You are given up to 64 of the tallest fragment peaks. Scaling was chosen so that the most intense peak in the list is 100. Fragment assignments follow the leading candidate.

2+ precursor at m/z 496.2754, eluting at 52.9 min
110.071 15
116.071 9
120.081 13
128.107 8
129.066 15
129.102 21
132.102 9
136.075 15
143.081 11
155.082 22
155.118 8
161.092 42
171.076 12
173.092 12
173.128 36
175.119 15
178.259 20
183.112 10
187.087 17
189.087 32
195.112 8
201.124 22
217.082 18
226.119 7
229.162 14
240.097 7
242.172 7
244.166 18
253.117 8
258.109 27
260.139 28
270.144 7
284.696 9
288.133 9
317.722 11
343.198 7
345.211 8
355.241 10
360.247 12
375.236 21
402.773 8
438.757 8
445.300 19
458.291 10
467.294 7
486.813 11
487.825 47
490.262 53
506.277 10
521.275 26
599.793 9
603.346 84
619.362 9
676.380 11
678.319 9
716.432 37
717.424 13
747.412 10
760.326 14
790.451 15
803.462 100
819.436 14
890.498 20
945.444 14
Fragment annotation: 175.119 = y1 | 375.236 = y3 | 490.262 = y4 | 603.346 = y5 | 716.432 = y6 | 803.462 = y7 | 890.498 = y8 | 189.087 = b2 | 171.076 = b2-H2O | 258.109 = b3-H2O | 161.092 = a2
Candidate: TSSLIDTVR - high
Chemical formula: C41H74N12O16
Error: +1.7 ppm
Explained intensity: 38%
Species: Homo sapiens

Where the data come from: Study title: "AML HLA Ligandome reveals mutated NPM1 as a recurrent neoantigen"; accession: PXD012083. The specimen is from Homo sapiens. The study profiles HLA class I and class II (HLA-DR) ligandomes of primary acute myeloid leukemia tumor samples and two AML cell lines to look for endogenous neoantigens from recurrent shared mutations such as NPM1. Thirteen patient PBMC samples were each measured three times with complementary acquisition methods on an Orbitrap Elite, and the cell lines were measured on a Fusion Lumos. Conditions of this sample: clinical group: acute myeloid leukemia; extract: HLA-bound peptides (immunoprecipitation). Digestion: none; peptides measured without protease treatment. MS/MS fragmentation: HCD.